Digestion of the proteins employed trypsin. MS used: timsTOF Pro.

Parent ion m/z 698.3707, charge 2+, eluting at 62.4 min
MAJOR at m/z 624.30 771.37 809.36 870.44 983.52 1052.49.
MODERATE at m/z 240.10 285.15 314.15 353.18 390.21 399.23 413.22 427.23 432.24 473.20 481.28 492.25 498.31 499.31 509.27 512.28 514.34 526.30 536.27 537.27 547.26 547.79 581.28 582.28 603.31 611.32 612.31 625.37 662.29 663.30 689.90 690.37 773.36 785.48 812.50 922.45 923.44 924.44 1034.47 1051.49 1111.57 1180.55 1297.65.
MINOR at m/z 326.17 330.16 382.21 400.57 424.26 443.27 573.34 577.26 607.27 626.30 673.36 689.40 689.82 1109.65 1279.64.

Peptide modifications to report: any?
No.

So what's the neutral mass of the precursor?
1394.727 Da, found by subtracting 1.00728 from the m/z and multiplying the difference by 2.

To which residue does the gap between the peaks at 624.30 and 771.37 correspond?
The gap amounts to 147.07; the matching residue is phenylalanine (F) at residue mass 147.07.

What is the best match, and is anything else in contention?
VGQQLVFSFNEK [very strong, 99%]

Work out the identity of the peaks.
y4 = 537.27 | y5 = 624.30 | y6 = 771.37 | y7 = 870.44 | y8 = 983.52 | y9 = 1111.57 | b3 = 285.15 | b4 = 413.22 | b5 = 526.30 | b6 = 625.37 | y5-NH3 = 607.27 | y9-NH3²⁺ = 547.79 | y10-H2O²⁺ = 611.32 | y11-NH3 = 1279.64 | b5-NH3 = 509.27 | a5 = 498.31 | int(GQQ) = 314.15 | int(GQQL) = 427.23